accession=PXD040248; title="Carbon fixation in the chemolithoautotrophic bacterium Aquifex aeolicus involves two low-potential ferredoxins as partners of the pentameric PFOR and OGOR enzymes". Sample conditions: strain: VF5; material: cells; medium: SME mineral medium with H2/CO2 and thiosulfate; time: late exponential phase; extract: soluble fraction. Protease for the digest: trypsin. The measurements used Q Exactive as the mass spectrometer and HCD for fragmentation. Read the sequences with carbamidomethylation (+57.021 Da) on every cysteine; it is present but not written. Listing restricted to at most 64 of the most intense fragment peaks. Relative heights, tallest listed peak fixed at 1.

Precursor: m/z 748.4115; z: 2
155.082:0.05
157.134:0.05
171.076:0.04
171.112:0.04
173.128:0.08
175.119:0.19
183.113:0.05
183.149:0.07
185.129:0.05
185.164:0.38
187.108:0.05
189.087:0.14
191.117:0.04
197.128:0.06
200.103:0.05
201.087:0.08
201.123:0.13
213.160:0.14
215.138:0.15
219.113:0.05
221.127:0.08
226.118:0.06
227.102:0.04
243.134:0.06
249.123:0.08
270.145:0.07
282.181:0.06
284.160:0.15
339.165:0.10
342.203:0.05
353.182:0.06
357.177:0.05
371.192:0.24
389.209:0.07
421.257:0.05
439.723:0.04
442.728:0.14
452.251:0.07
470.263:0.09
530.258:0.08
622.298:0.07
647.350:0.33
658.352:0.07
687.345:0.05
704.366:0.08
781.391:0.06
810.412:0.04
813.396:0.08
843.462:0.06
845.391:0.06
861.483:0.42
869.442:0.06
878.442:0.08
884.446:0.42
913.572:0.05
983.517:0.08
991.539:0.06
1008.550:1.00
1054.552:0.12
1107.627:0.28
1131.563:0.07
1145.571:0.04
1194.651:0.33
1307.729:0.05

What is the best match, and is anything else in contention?
TSLSVFLTPEFVR, probability 99%

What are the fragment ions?
171.076 b2-H2O, 173.128 int(SL-CO), 175.119 y1, 183.113 int(SL-H2O), 187.108 int(SV), 189.087 b2, 197.128 int(LT-H2O), 201.123 int(SL), 215.138 int(LT), 227.102 int(PE), 284.160 b3-H2O, 371.192 b4-H2O, 421.257 y3, 470.263 b5-H2O, 647.350 y5, 861.483 y7, 1008.550 y8, 1107.627 y9, 1194.651 y10, 1307.729 y11